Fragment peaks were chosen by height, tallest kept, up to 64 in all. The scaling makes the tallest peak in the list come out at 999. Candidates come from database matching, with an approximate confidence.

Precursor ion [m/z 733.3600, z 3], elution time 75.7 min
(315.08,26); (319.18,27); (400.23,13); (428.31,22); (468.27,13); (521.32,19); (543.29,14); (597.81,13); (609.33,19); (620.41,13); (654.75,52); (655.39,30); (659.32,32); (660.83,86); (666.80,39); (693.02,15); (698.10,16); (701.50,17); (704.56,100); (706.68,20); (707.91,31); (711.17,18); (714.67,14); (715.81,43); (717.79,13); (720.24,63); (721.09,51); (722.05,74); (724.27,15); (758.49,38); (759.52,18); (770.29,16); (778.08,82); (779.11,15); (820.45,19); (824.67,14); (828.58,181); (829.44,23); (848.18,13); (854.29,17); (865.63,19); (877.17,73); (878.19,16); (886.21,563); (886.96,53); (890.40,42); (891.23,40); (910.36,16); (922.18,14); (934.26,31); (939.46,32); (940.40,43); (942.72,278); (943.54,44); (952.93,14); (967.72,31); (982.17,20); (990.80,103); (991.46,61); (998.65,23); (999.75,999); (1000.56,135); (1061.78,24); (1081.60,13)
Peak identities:
y11++ 654.75
y13++ 778.08
y14++ 828.58
y15++ 886.21
y16++ 942.72
y17++ 999.75
b3 315.08
b4 428.31
b8 890.40
y17-H2O+++ 660.83
y12++ or y18+++ 704.56
y17-H2O++ or y17-NH3++ 990.80
Leading candidate: SLNLDTFVNELNKTDEAM(ox)K (prob. 99%)
Mods: oxidation on M18
Molecular formula: C93H152N24O35S
Precursor mass error: +0.4 ppm
Explained intensity: 63%
Order not shown by the fragments: S1-L2, F7-V8, N9-K19

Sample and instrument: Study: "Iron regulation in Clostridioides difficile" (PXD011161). The biological material was derived from Clostridioides difficile 050-P50-2011. Cells lysed by sonication in urea/thiourea/CHAPS buffer, acetone precipitation, SDS-PAGE with lanes cut into 10 slices, in-gel trypsin digestion; nanoLC (self-packed C18, 80 min acetic acid/acetonitrile gradient) on an Orbitrap Elite. The sample: material: cells (cytoplasmic proteome); genotype: wild type; treatment: high iron; dose: 15 µM iron; time: exponential growth phase; medium: Clostridium difficile minimal medium (CDMM). Proteins were digested with trypsin. Precursors were fragmented using CID; instrument: LTQ Orbitrap Elite. Fragment masses are of low resolution, good to about 0.5 m/z.